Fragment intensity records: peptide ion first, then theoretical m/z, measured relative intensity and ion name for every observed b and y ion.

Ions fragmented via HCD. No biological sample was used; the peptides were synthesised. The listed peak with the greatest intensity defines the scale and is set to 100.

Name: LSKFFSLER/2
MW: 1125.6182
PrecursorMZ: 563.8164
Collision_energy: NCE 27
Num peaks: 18
175.119 8 y1
201.123 8 b2
304.162 3 y2
329.218 12 b3
399.711 1 y6(2+)
417.246 4 y3
463.758 82 y7(2+)
476.287 22 b4
504.278 24 y4
507.274 59 y8(2+)
623.355 5 b5
651.346 66 y5
710.387 1 b6
798.414 100 y6
823.471 1 b7
926.509 15 y7
952.514 1 b8
1013.541 8 y8

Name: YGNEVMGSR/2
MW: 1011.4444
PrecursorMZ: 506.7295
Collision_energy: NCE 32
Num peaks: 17
175.119 9 y1
221.092 30 b2
225.610 1 y4(2+)
262.151 4 y2
275.144 1 y5(2+)
319.172 41 y3
335.135 20 b3
396.687 2 y7(2+)
425.198 1 y8(2+)
450.213 100 y4
464.178 13 b4
549.281 68 y5
563.246 3 b5
678.324 30 y6
694.286 1 b6
792.367 30 y7
849.388 58 y8

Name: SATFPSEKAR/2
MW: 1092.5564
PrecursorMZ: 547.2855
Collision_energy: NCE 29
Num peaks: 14
159.076 11 b2
175.119 6 y1
260.124 23 b3
344.193 34 y6(2+)
374.251 3 y3
417.727 15 y7(2+)
468.251 14 y8(2+)
503.294 3 y4
503.769 6 y9(2+)
590.326 8 y5
687.378 100 y6
720.320 2 b7
834.447 14 y7
935.495 12 y8

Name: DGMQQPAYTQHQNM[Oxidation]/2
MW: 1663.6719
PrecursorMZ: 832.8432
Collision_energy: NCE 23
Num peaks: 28
166.053 2 y1
173.056 1 b2
280.096 3 y2
304.096 12 b3
408.155 1 y3
432.155 22 b4
545.214 7 y4
553.240 5 y9(2+)
560.213 46 b5
617.269 6 y10(2+)
657.266 2 b6
673.272 5 y5
681.299 10 y11(2+)
693.299 1 b12(2+)
728.303 6 b7
746.819 3 y12(2+)
750.320 5 b13(2+)
774.320 23 y6
775.330 4 y13(2+)
891.367 10 b8
937.383 11 y7
992.414 2 b9
1008.420 4 y8
1105.473 100 y9
1120.473 1 b10
1233.532 7 y10
1361.590 1 y11
1385.590 1 b12

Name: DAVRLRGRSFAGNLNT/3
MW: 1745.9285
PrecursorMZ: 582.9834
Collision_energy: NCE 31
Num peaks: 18
120.066 75 y1
187.071 4 b2
234.108 44 y2
286.140 1 b3
347.193 3 y3
356.217 10 b6(2+)
442.241 4 b4
462.778 8 b8(2+)
506.294 2 b9(2+)
555.325 2 b5
579.828 5 b10(2+)
615.347 4 b11(2+)
643.857 15 b12(2+)
653.355 5 y12(2+)
700.879 100 b13(2+)
757.421 73 b14(2+)
814.442 60 b15(2+)
1036.517 2 y10

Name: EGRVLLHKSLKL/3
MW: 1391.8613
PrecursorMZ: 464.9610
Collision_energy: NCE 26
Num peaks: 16
132.102 52 y1
260.197 15 y2
278.166 5 b5(2+)
363.237 33 y6(2+)
403.238 27 b7(2+)
460.313 25 y4
467.285 68 b8(2+)
510.801 25 b9(2+)
555.325 23 b5
567.343 43 b10(2+)
588.408 40 y5
631.391 100 b11(2+)
668.409 62 b6
725.467 15 y6
805.468 23 b7
933.563 8 b8

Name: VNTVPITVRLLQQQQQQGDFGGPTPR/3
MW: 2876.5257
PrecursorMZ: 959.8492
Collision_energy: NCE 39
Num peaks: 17
175.119 36 y1
214.119 15 b2
272.172 28 y2
315.166 27 b3
414.235 6 b4
470.272 6 y4
527.294 12 y5
584.315 17 y6
731.383 100 y7
846.410 9 y8
903.432 27 y9
1031.490 9 y10
1159.549 12 y11
1176.127 79 b21(2+)
1287.608 9 y12
1415.666 10 y13
1671.783 7 y15

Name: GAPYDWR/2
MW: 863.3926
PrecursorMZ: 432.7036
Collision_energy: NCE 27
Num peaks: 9
129.066 6 b2
175.119 3 y1
226.119 2 b3
320.148 1 y4(2+)
361.198 37 y2
368.674 100 y5(2+)
476.225 18 y3
639.289 33 y4
736.341 25 y5